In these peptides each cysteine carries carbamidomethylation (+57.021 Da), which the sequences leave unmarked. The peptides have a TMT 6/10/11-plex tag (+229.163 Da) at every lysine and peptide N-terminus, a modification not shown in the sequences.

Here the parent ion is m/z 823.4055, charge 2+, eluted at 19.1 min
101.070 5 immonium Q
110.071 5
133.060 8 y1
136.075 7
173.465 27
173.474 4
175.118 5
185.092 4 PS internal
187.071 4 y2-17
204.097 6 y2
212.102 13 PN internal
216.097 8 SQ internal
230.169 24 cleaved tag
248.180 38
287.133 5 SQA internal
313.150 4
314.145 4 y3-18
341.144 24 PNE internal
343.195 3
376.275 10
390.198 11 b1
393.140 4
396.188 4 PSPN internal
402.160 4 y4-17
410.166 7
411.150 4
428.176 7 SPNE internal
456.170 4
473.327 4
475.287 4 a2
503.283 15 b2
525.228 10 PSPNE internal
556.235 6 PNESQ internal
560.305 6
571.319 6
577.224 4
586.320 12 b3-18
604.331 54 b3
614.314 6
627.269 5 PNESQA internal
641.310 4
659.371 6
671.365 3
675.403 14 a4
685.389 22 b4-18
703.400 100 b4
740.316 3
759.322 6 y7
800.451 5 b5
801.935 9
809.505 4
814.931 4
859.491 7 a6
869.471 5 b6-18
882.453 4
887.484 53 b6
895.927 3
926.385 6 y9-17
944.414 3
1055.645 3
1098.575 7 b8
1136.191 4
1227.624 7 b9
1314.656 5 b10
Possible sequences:
1) CITVPSPNESQAN 0.99
PTMs: only the fixed ones | Chemical formula: C65[13C]4H113N18[15N]O25S | Calculated mass: 1644.7980 Da | Mass error: -1.0 ppm | Cleavages seen: 11 of 12 | Protein match: Uncharacterized protein (CTHT_0053570, G0SDZ7) | Location: 54-66 | Measured neutral mass: 1644.796 Da | Specificity: one end was not made by the enzyme

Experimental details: This sample is of Thermochaetoides thermophila origin. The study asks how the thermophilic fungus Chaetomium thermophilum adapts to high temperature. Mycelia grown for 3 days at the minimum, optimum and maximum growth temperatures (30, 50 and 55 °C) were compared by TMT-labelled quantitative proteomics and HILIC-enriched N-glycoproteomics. Experimental condition: strain: CGMCC 3.17990; material: mycelium; medium: CCM medium; time: 3 days growth; temperature: 30, 50 and 55 °C mixed in one TMT set; fraction: 13. Cleavage enzyme: trypsin. The fragmentation method was HCD, and the measurements were made on Q Exactive Plus.